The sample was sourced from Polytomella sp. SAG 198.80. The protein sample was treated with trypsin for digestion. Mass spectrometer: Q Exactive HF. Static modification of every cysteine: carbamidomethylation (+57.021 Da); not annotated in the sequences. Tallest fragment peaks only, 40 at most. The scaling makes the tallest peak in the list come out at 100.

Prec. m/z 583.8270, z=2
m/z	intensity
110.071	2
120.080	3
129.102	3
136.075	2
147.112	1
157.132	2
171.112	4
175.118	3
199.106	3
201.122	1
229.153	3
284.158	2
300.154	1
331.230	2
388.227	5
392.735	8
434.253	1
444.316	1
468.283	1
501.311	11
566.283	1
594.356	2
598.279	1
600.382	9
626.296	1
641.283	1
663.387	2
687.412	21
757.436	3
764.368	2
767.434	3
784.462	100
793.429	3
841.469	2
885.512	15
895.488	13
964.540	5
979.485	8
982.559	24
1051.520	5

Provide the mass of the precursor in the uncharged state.
The m/z less the proton mass (1.00728), all multiplied by 2, is 1165.639 Da.

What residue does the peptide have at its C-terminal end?
Arginine (R)

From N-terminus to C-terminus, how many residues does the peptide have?
Residues: 12.

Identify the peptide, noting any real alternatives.
- (ac)-AAPTPSVLAAAR | 99%

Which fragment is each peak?
m/z 175.118: y1 +R
m/z 388.227: y4 +AAA
m/z 501.311: y5 +L
m/z 600.382: y6 +V
m/z 687.412: y7 +S
m/z 784.462: y8 +P
m/z 392.735: y8^2
m/z 885.512: y9 +T
m/z 982.559: y10 +P
m/z 767.434: y8-NH3
m/z 434.253: y9-H2O^2
m/z 171.112: PT-CO internal
m/z 199.106: PT internal
m/z 284.158: PSV internal